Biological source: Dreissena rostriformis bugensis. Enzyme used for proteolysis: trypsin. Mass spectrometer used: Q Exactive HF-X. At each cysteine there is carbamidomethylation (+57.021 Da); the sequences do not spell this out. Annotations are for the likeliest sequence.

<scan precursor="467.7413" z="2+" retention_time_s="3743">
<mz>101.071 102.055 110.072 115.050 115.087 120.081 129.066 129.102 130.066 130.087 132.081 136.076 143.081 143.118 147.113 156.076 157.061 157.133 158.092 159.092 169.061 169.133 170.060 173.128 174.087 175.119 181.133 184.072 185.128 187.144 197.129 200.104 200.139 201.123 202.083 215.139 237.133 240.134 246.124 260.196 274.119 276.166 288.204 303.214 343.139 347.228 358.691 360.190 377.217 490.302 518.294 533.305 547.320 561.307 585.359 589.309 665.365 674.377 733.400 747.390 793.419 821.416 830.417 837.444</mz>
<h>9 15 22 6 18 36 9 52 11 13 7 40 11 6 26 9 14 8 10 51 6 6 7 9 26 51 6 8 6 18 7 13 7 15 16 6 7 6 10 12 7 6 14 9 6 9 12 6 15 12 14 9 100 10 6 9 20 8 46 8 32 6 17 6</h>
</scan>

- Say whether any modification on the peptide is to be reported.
  Nope.

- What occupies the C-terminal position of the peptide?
  R, that is, arginine.

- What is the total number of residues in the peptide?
  Peptide length = 8 residues.

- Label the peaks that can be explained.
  {"y5+": 547.320, "immonium W": 159.092, "y1+": 175.119, "y6+": 733.400, "a2+": 174.087, "b2+": 202.083, "y3+": 377.217, "y6-NH3++": 358.691, "y4+": 490.302, "y1-NH3+": 158.092, "b2-H2O+": 184.072, "y2+": 276.166, "y3-NH3+": 360.190}

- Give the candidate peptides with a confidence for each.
  NSWGLTTR
How sure: very strong, 99%